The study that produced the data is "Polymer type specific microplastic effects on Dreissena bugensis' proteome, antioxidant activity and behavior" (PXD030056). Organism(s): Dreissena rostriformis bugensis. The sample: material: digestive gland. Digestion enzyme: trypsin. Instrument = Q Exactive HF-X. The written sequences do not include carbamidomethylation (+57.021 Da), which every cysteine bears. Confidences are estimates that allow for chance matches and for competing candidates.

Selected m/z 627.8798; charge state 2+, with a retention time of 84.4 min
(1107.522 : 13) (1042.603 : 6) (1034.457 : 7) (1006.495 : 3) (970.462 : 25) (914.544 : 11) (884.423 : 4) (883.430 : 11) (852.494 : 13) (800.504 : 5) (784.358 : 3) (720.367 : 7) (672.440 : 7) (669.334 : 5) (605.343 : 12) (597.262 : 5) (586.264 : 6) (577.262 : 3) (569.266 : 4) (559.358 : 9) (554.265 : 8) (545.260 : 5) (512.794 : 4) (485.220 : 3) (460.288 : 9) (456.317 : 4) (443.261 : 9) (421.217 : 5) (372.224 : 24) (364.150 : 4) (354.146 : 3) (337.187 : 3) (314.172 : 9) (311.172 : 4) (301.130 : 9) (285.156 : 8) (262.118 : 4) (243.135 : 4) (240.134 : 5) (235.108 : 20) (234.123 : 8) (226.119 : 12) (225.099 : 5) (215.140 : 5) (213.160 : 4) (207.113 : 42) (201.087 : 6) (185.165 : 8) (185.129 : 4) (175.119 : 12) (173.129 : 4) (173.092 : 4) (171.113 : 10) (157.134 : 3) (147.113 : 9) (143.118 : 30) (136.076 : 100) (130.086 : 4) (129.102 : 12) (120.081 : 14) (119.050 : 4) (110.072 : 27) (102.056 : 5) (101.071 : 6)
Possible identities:
  VLQNQLVTALR - 90%
Modified residues: none
Theoretical neutral mass: 1253.7456 Da
Share of listed intensity explained: 14%
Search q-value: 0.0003
Observed mass: 1253.745 Da
Fragment assignments:
  101.071 immonium Q
  175.119 y1
  185.165 a2
  213.160 b2
  443.261 y4-NH3
  460.288 y4
  512.794 y9-H2O++
  559.358 y5
  672.440 y6
  800.504 y7
  914.544 y8
  1042.603 y9